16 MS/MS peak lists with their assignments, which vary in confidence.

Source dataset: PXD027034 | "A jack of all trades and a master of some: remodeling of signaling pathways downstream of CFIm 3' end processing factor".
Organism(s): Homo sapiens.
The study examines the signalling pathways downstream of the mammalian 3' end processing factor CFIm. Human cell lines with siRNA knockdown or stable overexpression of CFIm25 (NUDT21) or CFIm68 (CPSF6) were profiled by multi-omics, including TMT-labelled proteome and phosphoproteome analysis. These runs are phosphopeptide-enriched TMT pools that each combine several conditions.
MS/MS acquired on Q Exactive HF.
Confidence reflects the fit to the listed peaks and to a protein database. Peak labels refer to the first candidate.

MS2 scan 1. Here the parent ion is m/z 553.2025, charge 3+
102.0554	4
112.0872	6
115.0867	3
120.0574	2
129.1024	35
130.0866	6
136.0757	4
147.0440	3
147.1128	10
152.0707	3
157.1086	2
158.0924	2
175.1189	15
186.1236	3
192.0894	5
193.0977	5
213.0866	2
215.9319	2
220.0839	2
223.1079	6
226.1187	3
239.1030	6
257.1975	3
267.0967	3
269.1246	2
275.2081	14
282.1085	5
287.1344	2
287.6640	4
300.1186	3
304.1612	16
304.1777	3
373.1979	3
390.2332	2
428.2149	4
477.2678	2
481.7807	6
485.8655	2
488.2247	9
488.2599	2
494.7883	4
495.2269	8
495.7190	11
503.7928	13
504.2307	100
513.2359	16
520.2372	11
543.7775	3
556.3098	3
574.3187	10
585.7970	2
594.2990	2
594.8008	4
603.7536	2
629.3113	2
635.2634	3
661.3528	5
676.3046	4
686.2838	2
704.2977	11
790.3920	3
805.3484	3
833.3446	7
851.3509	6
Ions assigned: no ion series assigned
Best hit: no reliable match

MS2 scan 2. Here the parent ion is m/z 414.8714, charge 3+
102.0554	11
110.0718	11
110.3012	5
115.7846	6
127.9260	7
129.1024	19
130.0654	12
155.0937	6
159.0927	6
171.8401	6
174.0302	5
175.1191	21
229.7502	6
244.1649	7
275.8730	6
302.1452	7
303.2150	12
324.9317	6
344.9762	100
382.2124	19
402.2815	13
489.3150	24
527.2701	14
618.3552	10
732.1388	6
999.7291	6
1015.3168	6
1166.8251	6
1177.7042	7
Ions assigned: 175.12 = y1 +R | 303.22 = y2 +K | 402.28 = y3 +V | 489.32 = y4 +S | 618.36 = y5 +E | 527.27 = b4-H3PO4 | 382.21 = parent-H3PO4+++ | 102.06 = Imm-E | 159.09 = Imm-W
Best hit: TRT[Phospho]WESVKR
Chance of being right: 50%
Could also be: T[Phospho]RTWESVKR, 50%

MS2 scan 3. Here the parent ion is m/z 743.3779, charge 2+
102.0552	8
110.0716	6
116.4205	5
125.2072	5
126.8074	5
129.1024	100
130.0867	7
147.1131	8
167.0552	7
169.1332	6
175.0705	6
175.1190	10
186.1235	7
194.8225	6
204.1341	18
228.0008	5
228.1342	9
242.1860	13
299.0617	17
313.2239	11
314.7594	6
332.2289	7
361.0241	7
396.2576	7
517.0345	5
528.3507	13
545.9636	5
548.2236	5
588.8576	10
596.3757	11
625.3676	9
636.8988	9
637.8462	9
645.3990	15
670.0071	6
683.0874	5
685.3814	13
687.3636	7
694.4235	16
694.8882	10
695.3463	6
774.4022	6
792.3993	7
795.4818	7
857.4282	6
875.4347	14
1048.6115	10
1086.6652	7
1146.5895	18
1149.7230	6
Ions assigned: 147.11 = y1 +K | 204.13 = y2 +G | 332.23 = y3 +K | 528.35 = y5 +PV | 695.35 = y6 +S[Phospho] | 792.40 = y7 +P | 242.19 = b2 +LK | 313.22 = b3 +A | 129.10 = y1-H2O | 130.09 = y1-NH3 | 186.12 = y2-H2O | 694.42 = y7-H3PO4 | 875.43 = y8-H3PO4 | 1146.59 = y11-H3PO4 | 637.85 = y12-H3PO4++ | 396.26 = b4-H2O | 596.38 = b6-H3PO4
Best hit: LKATVT[Phospho]PS[Phospho]PVKGK
Chance of being right: 70%
Could also be: LKAT[Phospho]VTPS[Phospho]PVKGK, 30%

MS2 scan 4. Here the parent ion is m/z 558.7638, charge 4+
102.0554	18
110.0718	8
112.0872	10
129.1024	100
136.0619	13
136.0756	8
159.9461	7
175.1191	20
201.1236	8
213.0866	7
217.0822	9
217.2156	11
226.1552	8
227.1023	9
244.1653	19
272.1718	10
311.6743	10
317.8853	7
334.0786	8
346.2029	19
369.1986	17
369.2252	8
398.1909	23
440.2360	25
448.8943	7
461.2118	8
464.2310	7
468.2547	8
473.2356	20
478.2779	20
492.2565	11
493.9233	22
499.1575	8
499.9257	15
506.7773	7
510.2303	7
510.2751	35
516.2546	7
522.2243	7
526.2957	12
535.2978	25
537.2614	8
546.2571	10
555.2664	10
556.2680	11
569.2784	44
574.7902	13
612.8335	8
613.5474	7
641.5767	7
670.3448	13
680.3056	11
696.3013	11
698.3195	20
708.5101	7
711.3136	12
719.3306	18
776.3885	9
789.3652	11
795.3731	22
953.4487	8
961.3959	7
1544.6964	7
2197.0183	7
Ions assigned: 175.12 = y1 +R | 369.20 = y3 +GH | 440.24 = y4 +A | 569.28 = y5 +E | 698.32 = y6 +E | 795.37 = y7 +P | 398.19 = y7++ | 129.10 = b2++ +KK | 555.27 = b9++ | 719.33 = b12++ +VND | 680.31 = y6-H2O | 546.26 = b9-H2O++ | 612.83 = b11-H3PO4++ | 670.34 = b12-H3PO4++ | 102.06 = Imm-E | 110.07 = Imm-H | 112.09 = Imm-R-NH3
Best hit: KKST[Phospho]PKEETVNDPEEAGHR
Chance of being right: 55%
Could also be: KKSTPKEET[Phospho]VNDPEEAGHR, 25%; KKS[Phospho]TPKEETVNDPEEAGHR, 20%

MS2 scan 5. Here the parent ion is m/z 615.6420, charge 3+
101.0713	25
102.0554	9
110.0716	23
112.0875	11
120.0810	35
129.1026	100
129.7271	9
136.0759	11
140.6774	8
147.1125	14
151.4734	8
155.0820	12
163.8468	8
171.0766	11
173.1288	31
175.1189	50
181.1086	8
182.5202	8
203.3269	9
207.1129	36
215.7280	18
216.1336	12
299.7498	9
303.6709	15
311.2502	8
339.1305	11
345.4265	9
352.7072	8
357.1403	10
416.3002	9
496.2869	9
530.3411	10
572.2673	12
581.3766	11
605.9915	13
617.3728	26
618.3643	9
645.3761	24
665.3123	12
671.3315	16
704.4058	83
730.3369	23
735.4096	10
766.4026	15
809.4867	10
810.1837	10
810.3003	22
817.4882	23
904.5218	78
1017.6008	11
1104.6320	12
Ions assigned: 175.12 = y1 +R | 416.30 = y3 +LK | 530.34 = y4 +N | 617.37 = y5 +S | 704.41 = y6 +S | 352.71 = y6++ | 817.49 = y7 +L | 904.52 = y8 +S | 1017.60 = y9 +I | 1104.63 = y10 +S | 216.13 = b2 +SK | 766.40 = y15-H3PO4++ | 572.27 = b6-H3PO4 | 730.34 = b8-H3PO4 | 810.30 = b8-H2O | 112.09 = Imm-R-NH3
Best hit: SKS[Phospho]DATASISLSSNLKR
Chance of being right: 60%
Could also be: SKSDAT[Phospho]ASISLSSNLKR, 35%

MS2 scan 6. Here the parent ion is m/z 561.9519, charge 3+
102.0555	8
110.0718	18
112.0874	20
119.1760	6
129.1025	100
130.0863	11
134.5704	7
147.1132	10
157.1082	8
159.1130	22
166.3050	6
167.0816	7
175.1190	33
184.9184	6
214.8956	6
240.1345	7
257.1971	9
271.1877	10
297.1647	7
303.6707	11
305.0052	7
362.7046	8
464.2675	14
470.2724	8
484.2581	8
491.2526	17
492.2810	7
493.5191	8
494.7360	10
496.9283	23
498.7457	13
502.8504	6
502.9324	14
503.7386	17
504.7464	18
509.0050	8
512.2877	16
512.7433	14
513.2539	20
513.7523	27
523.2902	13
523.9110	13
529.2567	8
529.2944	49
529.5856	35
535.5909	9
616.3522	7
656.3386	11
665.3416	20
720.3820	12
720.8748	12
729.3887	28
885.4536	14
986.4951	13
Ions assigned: 147.11 = y1 +K | 616.35 = y5 | 257.20 = b2 +KK | 129.10 = b2++ | 130.09 = y1-NH3 | 885.45 = y8-H3PO4 | 986.50 = y9-H3PO4 | 665.34 = y12-H3PO4++ | 729.39 = y13-H3PO4++ | 470.27 = b4-NH3 | 656.34 = b12-H3PO4++ | 720.38 = b13-H3PO4++ | 529.29 = parent-H3PO4+++ | 102.06 = Imm-E | 112.09 = Imm-R-NH3 | 720.87 = b13-H3PO4++ M+1
Best hit: KKETITES[Phospho]AGRQQK
Chance of being right: 80%
Could also be: KKETIT[Phospho]ESAGRQQK, 15%

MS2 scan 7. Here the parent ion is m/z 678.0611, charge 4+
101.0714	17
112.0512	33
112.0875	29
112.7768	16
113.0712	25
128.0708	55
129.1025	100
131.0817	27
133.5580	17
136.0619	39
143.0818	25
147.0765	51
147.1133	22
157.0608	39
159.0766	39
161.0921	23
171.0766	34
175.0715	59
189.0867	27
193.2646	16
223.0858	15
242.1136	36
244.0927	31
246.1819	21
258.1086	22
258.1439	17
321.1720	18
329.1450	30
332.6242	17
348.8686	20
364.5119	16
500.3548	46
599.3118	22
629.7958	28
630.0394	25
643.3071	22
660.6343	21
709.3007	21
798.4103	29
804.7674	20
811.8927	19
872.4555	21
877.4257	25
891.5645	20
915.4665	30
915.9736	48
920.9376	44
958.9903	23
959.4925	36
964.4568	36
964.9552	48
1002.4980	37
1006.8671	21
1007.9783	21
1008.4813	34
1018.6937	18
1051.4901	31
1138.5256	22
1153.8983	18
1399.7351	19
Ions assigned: no ion series assigned
Best hit: unassigned

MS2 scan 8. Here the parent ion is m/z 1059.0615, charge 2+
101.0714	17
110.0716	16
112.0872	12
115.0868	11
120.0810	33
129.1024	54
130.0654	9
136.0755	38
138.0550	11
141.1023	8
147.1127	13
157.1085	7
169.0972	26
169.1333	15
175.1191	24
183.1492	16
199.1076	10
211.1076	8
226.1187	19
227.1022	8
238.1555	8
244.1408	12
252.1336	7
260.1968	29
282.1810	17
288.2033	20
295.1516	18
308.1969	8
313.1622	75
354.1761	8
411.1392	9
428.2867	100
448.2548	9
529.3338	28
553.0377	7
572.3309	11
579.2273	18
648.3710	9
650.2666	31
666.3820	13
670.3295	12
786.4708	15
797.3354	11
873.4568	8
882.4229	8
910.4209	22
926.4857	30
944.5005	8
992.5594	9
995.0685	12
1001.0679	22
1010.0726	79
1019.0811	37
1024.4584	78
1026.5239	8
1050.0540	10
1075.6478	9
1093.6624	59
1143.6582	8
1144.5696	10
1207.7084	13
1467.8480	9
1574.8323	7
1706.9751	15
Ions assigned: 147.11 = y1 +K | 260.20 = y2 +L | 428.29 = y4 +PA | 529.33 = y5 +T | 786.47 = y8 +GTV | 1093.66 = y11 +PPI | 1207.71 = y12 +N | 1467.85 = y14 +FI | 1706.98 = y17 +PAA | 244.14 = b2 +RS | 411.14 = b3 +S[Phospho] | 579.23 = b5 +PA | 650.27 = b6 +A | 797.34 = b7 +F | 910.42 = b8 +I | 1024.46 = b9 +N | 129.10 = y1-H2O | 1075.65 = y11-H2O | 313.16 = b3-H3PO4 | 926.49 = b9-H3PO4 | 882.42 = a8 | 1010.07 = parent-H3PO4++ | 1050.05 = parent-H2O++ | 141.10 = int(PA-CO) | 169.10 = int(PA) | 199.11 = int(TP) | 282.18 = int(PAL) | 308.20 = int(PPI) | 112.09 = Imm-R-NH3 | 120.08 = Imm-F
Best hit: RSS[Phospho]PAAFINPPIGTVTPALK
Chance of being right: 95%
Could also be: RS[Phospho]SPAAFINPPIGTVTPALK, 5%
Matched intensity: 65%

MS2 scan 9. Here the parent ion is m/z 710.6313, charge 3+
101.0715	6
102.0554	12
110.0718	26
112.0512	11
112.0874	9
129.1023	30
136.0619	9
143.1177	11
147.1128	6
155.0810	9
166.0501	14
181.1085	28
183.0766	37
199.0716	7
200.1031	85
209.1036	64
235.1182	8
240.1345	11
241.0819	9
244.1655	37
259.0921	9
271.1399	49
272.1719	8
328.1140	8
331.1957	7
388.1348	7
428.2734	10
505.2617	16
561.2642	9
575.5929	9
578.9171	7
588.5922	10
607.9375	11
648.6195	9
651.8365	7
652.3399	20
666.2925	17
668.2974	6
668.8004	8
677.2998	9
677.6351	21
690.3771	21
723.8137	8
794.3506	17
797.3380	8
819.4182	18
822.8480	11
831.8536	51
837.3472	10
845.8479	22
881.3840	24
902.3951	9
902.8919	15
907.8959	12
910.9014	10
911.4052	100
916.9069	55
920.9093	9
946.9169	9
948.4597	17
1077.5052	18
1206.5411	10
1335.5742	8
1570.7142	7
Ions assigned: 147.11 = y1 +K | 244.17 = y2 +P | 331.20 = y3 +S | 505.26 = y5 +SS | 690.38 = y7 +GK | 819.42 = y8 +E | 948.46 = y9 +E | 1077.51 = y10 +E | 1206.54 = y11 +E | 1335.57 = y12 +E | 668.30 = y12++ | 797.34 = y14++ +EE | 200.10 = b2 +AQ | 271.14 = b3 +A | 129.10 = y1-H2O | 723.81 = y13-H2O++ | 831.85 = y15-H3PO4++ | 881.38 = y16-H3PO4++ | 916.91 = y17-H3PO4++ | 183.08 = b2-NH3 | 241.08 = int(EE-H2O) | 259.09 = int(EE) | 388.13 = int(EEE) | 101.07 = Imm-Q | 102.06 = Imm-E | 668.80 = y12++ M+1
Best hit: AQAVS[Phospho]EEEEEEEGKSSSPK
Chance of being right: 99%
Could also be: none found
Matched intensity: 49%

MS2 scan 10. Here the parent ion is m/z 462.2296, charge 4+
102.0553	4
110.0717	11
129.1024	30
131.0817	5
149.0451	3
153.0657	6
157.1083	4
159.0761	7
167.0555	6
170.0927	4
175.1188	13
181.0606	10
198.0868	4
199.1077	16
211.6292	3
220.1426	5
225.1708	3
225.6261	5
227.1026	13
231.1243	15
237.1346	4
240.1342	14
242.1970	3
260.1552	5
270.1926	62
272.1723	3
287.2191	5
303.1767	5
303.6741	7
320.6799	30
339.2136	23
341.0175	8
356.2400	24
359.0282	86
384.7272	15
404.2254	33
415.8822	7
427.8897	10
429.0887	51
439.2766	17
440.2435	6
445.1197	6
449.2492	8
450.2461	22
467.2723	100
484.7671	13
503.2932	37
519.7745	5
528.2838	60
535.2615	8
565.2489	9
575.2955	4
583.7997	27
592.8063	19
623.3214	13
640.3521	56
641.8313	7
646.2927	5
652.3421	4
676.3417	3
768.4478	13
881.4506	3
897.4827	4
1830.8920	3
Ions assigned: 175.12 = y1 +R | 303.18 = y2 +Q | 404.23 = y3 +T | 503.29 = y4 +V | 640.35 = y5 +H | 320.68 = y5++ | 768.45 = y6 +K | 384.73 = y6++ | 897.48 = y7 +E | 449.25 = y7++ | 484.77 = y8++ +A | 528.28 = y9++ +S | 592.81 = y10++ +E | 427.89 = y11+++ +P | 270.19 = b2 +RL | 565.25 = b4 +S[Phospho]Q | 157.11 = y1-H2O | 623.32 = y5-NH3 | 440.24 = y7-H2O++ | 519.77 = y9-NH3++ | 583.80 = y10-H2O++ | 339.21 = b3-H3PO4 | 467.27 = b4-H3PO4 | 242.20 = a2 | 131.08 = int(SA-CO) | 159.08 = int(SA) | 199.11 = int(PE-CO) | 227.10 = int(PE) | 237.13 = int(HV) | 102.06 = Imm-E | 110.07 = Imm-H
Best hit: RLS[Phospho]QPESAEKHVTQR
Chance of being right: 99%
Could also be: none found
Matched intensity: 62%

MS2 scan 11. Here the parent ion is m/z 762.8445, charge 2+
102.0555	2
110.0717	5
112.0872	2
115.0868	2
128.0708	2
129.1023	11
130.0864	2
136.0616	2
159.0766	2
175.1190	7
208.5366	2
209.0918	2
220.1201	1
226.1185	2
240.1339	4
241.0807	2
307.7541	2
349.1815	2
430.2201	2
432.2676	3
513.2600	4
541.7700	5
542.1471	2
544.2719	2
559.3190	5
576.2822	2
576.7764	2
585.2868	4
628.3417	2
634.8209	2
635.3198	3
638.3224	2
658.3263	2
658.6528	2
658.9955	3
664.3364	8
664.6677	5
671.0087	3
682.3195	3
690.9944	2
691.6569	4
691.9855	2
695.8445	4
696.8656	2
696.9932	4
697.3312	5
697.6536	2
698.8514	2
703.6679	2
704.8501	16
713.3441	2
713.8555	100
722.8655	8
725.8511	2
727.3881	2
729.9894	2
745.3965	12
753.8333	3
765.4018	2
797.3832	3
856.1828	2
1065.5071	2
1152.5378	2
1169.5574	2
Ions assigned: no ion series assigned
Best hit: unassigned

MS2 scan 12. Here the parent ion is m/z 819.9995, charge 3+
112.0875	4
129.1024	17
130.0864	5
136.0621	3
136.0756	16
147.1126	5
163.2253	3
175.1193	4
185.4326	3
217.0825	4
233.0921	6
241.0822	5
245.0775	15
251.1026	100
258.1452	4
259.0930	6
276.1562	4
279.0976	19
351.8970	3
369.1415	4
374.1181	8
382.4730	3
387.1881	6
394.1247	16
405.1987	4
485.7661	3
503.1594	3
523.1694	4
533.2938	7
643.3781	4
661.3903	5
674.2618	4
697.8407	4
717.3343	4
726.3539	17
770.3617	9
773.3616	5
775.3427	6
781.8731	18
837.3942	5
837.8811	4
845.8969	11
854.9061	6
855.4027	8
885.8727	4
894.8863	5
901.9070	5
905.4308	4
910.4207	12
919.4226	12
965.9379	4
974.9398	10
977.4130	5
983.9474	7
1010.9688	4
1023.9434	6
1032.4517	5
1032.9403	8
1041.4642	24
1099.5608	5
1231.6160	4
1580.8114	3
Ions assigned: 147.11 = y1 +K | 276.16 = y2 +E | 405.20 = y3 +E | 533.29 = y4 +K | 661.39 = y5 +K | 775.34 = y12++ | 1032.94 = y16++ | 279.10 = b2 +DY | 394.12 = b3 +D | 523.17 = b4 +E | 129.10 = y1-H2O | 130.09 = y1-NH3 | 258.15 = y2-H2O | 387.19 = y3-H2O | 643.38 = y5-H2O | 1231.62 = y10-H3PO4 | 697.84 = y11-H3PO4++ | 726.35 = y12-H3PO4++ | 854.91 = y14-H3PO4++ | 894.89 = y14-H2O++ | 919.42 = y15-H3PO4++ | 983.95 = y16-H3PO4++ | 1023.94 = y16-H2O++ | 1041.46 = y17-H3PO4++ | 251.10 = a2 | 217.08 = int(DE-CO) | 241.08 = int(EE-H2O) | 245.08 = int(DE) | 259.09 = int(EE) | 374.12 = int(DEE) | 503.16 = int(DEEE) | 136.08 = Imm-Y | 855.40 = y14-H3PO4++ M+1
Best hit: DYDEEEQGYDS[Phospho]EKEKKEEK
Chance of being right: 99%
Could also be: none found
Matched intensity: 70%

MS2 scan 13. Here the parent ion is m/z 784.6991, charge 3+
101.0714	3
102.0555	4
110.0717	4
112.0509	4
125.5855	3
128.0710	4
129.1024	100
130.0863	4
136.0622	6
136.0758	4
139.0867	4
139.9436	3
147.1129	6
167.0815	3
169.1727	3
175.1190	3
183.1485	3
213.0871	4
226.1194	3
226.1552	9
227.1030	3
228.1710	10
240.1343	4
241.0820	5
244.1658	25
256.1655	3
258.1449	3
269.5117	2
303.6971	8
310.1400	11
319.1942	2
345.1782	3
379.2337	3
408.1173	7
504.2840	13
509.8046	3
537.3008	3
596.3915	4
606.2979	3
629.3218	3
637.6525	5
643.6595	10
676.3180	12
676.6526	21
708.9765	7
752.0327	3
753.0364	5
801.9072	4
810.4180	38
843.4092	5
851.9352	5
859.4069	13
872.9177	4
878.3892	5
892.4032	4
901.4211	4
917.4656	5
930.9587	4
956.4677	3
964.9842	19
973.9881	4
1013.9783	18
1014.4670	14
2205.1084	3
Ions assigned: no ion series assigned
Best hit: not identified

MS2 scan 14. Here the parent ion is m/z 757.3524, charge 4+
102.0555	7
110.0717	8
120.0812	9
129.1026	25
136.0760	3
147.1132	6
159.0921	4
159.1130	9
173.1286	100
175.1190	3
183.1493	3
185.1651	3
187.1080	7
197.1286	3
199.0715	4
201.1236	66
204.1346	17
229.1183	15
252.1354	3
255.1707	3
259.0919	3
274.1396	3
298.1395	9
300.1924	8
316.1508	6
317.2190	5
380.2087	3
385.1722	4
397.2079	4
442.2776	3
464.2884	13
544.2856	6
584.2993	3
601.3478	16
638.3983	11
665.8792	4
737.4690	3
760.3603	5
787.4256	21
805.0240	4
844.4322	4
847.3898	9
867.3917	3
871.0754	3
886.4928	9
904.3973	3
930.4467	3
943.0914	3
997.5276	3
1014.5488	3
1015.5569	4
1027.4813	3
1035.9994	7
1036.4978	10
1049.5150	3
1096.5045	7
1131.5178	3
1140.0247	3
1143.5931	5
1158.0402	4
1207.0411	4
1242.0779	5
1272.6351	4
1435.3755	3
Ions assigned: 147.11 = y1 +K | 204.13 = y2 +G | 317.22 = y3 +L | 159.11 = y3++ | 464.29 = y4 +F | 601.35 = y5 +H | 787.43 = y6 +W | 886.49 = y7 +V | 1014.55 = y8 +Q | 1143.59 = y9 +E | 1272.64 = y10 +E | 930.45 = y15++ | 1036.00 = y17++ +PN | 201.12 = b2 +SL | 300.19 = b3 +V | 129.10 = y1-H2O | 187.11 = y2-NH3 | 997.53 = y8-NH3 | 1027.48 = y17-NH3++ | 173.13 = a2 | 229.12 = int(VE) | 259.09 = int(EE) | 274.14 = int(SVS) | 298.14 = int(VES-H2O) | 316.15 = int(VES) | 584.30 = int(WHFL) | 102.06 = Imm-E | 110.07 = Imm-H | 120.08 = Imm-F | 159.09 = Imm-W | 1015.56 = y8 M+1 | 1036.50 = y17++ M+1
Best hit: SLVESVSSS[Phospho]PNKESNEEEQVWHFLGK
Chance of being right: 45%
Could also be: SLVESVS[Phospho]SSPNKESNEEEQVWHFLGK, 20%; SLVES[Phospho]VSSSPNKESNEEEQVWHFLGK, 20%; SLVESVSS[Phospho]SPNKESNEEEQVWHFLGK, 10%

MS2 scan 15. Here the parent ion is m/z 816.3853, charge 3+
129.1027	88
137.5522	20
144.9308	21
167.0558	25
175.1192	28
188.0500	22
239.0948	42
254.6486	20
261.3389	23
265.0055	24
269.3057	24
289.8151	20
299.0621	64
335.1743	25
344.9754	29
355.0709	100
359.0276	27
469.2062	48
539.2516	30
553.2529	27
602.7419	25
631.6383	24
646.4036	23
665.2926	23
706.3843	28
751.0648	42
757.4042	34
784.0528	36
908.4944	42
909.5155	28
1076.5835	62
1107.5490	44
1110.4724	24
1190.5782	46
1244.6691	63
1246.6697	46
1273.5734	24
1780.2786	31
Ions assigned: no ion series assigned
Best hit: no confident match

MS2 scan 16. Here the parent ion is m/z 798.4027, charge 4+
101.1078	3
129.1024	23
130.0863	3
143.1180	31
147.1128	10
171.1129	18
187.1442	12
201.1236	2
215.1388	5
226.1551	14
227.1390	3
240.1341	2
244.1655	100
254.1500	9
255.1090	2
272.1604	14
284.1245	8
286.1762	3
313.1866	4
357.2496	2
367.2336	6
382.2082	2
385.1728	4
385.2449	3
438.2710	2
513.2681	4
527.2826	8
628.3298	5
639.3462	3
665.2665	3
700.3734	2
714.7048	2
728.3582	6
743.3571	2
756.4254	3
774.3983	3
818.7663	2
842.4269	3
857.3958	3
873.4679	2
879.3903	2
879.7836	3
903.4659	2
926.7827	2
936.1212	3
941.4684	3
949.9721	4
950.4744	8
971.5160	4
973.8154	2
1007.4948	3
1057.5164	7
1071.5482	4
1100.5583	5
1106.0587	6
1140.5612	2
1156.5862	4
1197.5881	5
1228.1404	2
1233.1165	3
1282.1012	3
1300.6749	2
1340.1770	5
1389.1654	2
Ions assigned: no ion series assigned
Best hit: unassigned